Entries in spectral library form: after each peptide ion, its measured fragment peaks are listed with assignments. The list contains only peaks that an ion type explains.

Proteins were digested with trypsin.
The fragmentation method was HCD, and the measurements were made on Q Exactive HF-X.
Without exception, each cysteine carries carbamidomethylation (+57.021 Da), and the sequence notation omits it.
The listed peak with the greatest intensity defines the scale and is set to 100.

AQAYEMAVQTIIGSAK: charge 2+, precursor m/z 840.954
129.104 8 y1-H2O
136.078 15 Y immonium
147.115 11 y1
171.116 8 int. AV
183.079 29 b2-NH3
200.106 100 b2
201.126 8 y2-NH3
207.116 11 int. AY-CO
235.111 12 int. AY
271.144 76 b3
293.117 11 int. YE
305.186 6 y3
362.208 35 y4
364.154 14 int. AYE
406.214 10 a4
434.209 8 b4
475.293 25 y5
563.251 6 b5
588.380 10 y6
689.430 18 y7
800.465 8 y8-NH3
817.490 30 y8
916.561 31 y9
987.596 37 y10
1118.641 33 y11
1247.682 28 y12
1410.745 16 y13
1481.787 18 y14
Assignment confidence: very likely

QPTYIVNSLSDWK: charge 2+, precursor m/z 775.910
129.104 22 y1-H2O
130.088 15 y1-NH3
136.078 34 Y immonium
147.115 37 y1
159.094 52 W immonium
185.168 8 int. IV-CO
208.111 25 b2-H2O
209.094 8 b2-NH3
213.163 7 int. IV
226.122 8 b2
237.127 27 int. TY-CO
265.122 10 int. TY
310.144 22 b3-NH3
316.170 7 y2-NH3
333.197 60 y2
448.225 10 y3
473.210 40 b4-NH3
535.259 18 y4
586.296 18 b5-NH3
648.350 6 y5
735.378 13 y6
766.902 100 precursor-H2O++
849.422 35 y7
948.491 58 y8
1061.580 27 y9
1200.607 24 b11-H2O
1224.637 6 y10
1325.694 12 y11
Assignment confidence: near certain

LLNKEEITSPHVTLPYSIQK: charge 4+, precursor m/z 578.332
110.073 41 H immonium
129.104 59 y1-H2O
130.088 21 y1-NH3
136.078 39 Y immonium
147.115 42 y1
183.152 57 int. LP-CO
199.183 100 a2
200.142 83 int. LN-CO
211.147 24 int. LP
227.179 27 b2
228.137 37 int. LN
233.134 40 int. PY-CO
235.122 40 int. PH
243.150 17 int. NK
257.164 18 y2-H2O
258.148 31 y2-NH3
261.129 16 int. PY
275.176 27 y2
368.210 74 y6++
475.296 60 y4
631.850 20 b11++
638.361 34 y5
641.870 26 y11++
695.382 24 y18+++
722.904 36 b13-H2O++
727.408 48 b6
731.910 33 b13++
733.075 17 y19+++
733.414 25 y19+++ 13C
735.415 87 y6
779.446 23 b14-H2O++
788.455 23 b14++
949.551 41 y8
Assignment confidence: near certain